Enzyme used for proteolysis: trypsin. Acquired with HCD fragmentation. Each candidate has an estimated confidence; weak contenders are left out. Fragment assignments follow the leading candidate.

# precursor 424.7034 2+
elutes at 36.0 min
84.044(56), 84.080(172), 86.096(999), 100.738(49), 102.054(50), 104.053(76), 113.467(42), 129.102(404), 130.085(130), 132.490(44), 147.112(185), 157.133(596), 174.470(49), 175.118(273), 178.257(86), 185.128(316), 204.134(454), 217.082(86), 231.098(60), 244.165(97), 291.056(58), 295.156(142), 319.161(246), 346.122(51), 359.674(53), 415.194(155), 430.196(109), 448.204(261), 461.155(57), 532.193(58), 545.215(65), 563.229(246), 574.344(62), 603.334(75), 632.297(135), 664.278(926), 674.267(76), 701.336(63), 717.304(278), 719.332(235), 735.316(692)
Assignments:
* 147.112 = y1 +K
* 204.134 = y2 +G
* 319.161 = y3 +N[+0.9840]
* 448.204 = y4 +E
* 563.229 = y5 +D
* 664.278 = y6 +T
* 735.316 = y7 +A
* 185.128 = b2 +IA
* 129.102 = y1-18
* 130.085 = y1-17
* 430.196 = y4-18
* 545.215 = y5-18
* 717.304 = y7-18
* 157.133 = a2
* 217.082 = TD internal
* 346.122 = TDE internal
* 84.044 = Imm-E-18
* 84.080 = Imm-K-17
* 86.096 = Imm-L/I
* 102.054 = Imm-E
Candidate sequences:
- IATDEN[+0.9840]GK (0.99)
Elemental formula: C34H57N9O16; Intensity explained: 76%; Bonds covered: 7 of 7; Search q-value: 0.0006